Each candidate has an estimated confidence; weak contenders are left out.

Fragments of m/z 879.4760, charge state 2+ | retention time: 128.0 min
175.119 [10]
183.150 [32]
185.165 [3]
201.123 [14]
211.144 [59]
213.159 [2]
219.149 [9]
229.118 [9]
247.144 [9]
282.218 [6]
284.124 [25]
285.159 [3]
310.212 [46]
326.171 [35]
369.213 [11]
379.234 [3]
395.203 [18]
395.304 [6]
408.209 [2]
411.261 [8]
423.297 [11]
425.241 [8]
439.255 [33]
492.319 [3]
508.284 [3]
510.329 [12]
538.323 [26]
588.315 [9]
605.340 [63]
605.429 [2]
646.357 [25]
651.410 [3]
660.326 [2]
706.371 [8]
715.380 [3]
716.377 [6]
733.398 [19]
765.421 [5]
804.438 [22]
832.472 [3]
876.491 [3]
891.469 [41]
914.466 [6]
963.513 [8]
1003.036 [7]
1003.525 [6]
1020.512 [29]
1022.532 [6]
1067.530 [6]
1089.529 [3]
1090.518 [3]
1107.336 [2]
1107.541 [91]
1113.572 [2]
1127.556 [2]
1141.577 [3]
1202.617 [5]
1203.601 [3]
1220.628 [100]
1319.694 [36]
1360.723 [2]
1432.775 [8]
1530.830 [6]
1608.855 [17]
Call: DLPLVLSESAQPIGYR (99%)
Calculated mass: 1756.9359 Da
Error: +0.9 ppm
Intensity explained: 79%
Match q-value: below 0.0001
Protein match: Uncharacterized protein (Bd2534, Q6MK76)
Residues: 257-272
Protein's organism: Bdellovibrio bacteriovorus
Order not shown by the fragments: D1-L2, G14-Y15
Assignments: 175.119 is y1 | 183.150 is internal LP-CO | 185.165 is internal LV-CO | 201.123 is a2 | 211.144 is internal LP | 213.159 is internal LV | 229.118 is b2 | 310.212 is internal PLV | 326.171 is b3 | 395.203 is y3 | 411.261 is a4 | 423.297 is internal LPLV | 439.255 is b4 | 508.284 is y4 | 510.329 is a5 | 538.323 is b5 | 588.315 is y5-NH3 | 605.340 is y5 | 651.410 is b6 | 716.377 is y6-NH3 | 733.398 is y6 | 765.421 is y14^2 | 804.438 is y7 | 891.469 is y8 | 1020.512 is y9 | 1089.529 is y10-H2O | 1090.518 is y10-NH3 | 1107.541 is y10 | 1202.617 is y11-H2O | 1203.601 is y11-NH3 | 1220.628 is y11 | 1319.694 is y12 | 1432.775 is y13

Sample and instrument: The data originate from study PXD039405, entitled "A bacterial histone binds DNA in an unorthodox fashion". Sample details: organism: Bdellovibrio bacteriovorus; material: cells; extract: whole cell extract; method: Q Exactive, HCD, 120 min gradient. Proteins were cut into peptides with trypsin. Tandem mass spectra were obtained by HCD.